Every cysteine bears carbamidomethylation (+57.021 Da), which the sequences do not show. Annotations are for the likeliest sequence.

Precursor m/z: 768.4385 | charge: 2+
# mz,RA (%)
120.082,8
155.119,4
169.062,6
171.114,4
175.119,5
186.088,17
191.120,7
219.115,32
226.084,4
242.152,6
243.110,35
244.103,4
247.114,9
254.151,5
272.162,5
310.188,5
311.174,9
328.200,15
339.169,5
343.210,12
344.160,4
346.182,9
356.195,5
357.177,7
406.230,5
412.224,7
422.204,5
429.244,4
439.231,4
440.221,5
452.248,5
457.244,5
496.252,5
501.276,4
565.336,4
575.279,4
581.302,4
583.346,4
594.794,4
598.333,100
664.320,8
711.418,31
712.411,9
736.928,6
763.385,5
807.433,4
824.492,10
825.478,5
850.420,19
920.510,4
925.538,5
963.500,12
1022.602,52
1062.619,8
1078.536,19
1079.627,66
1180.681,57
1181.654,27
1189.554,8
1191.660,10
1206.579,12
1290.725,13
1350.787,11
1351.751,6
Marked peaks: [(175.12, "y(1)"), (343.21, "y(3)"), (501.28, "y(5)"), (598.33, "y(6)"), (711.42, "y(7)"), (824.49, "y(8)"), (925.54, "y(9)"), (1022.60, "y(10)"), (1079.63, "y(11)"), (1180.68, "y(12)"), (1350.79, "y(14)"), (186.09, "b(2)"), (243.11, "b(3)"), (356.20, "b(4)"), (457.24, "b(5)"), (1290.73, "b(14)"), (581.30, "y(6)-NH3"), (169.06, "b(2)-NH3"), (226.08, "b(3)-NH3"), (339.17, "b(4)-NH3"), (439.23, "b(5)-H2O"), (440.22, "b(5)-NH3"), (496.25, "b(6)-H2O"), (807.43, "b(9)-H2O"), (328.20, "a(4)"), (171.11, "int GL"), (254.15, "int GLT-H2O"), (272.16, "int GLT"), (357.18, "int TGPT")]
First choice: GQGLTGPTLLPGTPAR
Reliability: very high, 99%
Modifications: none
Monoisotopic mass: 1534.8467 Da
Precursor mass error: +10.2 ppm
Protein's organism: Homo sapiens
Precursor neutral mass: 1534.862 Da

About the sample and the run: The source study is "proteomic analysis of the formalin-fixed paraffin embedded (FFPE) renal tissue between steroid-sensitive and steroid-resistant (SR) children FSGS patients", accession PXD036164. organism=Homo sapiens. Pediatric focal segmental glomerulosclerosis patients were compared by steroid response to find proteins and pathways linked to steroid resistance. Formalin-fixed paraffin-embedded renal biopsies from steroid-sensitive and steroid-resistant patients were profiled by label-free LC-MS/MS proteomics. The sample was digested using trypsin. The instrument in this experiment was Q Exactive HF; ions were fragmented by HCD.